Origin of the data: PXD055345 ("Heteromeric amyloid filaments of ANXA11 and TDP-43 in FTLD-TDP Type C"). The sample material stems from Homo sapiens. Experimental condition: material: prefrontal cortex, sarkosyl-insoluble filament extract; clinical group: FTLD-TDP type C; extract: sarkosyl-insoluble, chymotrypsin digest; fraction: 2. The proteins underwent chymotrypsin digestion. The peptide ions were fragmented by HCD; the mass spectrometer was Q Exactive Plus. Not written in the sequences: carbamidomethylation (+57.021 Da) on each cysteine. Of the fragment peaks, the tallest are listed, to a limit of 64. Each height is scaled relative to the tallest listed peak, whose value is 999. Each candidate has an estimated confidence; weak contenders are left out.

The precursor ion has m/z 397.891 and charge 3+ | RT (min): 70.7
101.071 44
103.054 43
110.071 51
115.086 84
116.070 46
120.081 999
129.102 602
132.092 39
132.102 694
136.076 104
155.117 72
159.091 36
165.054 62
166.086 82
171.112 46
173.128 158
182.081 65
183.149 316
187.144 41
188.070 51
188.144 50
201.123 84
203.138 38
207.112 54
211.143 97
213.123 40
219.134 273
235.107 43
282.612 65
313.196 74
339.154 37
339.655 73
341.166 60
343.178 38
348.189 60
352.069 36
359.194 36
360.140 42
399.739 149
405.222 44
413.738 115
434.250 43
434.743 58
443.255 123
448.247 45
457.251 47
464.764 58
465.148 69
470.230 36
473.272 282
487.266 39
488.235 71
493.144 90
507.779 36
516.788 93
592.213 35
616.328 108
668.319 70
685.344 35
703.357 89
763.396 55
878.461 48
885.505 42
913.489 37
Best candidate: KTEEKPIFSL
Estimated confidence: 0.99
Other possibilities: nothing close
Chemical formula: C55H90N12O17
Calculated mass: 1190.6547 Da
Share of listed intensity explained: 39%
Cleavages seen: 6 of 9
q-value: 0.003
From protein: ATP synthase F(1) complex subunit gamma, mitochondrial (ATP5F1C, P36542)
Location: 197-206
Fragment ions: 132.102: y1 +L; 219.134: y2 +S; 359.194: b3 +KTE; 488.235: b4 +E; 616.328: b5 +K; 413.738: b7++ +PI; 487.266: b8++ +F; 201.123: y2-H2O; 348.189: y3-H2O; 213.123: b2-NH3; 470.230: b4-H2O; 405.222: b7-NH3++; 360.140: int TEE; 120.081: imm. F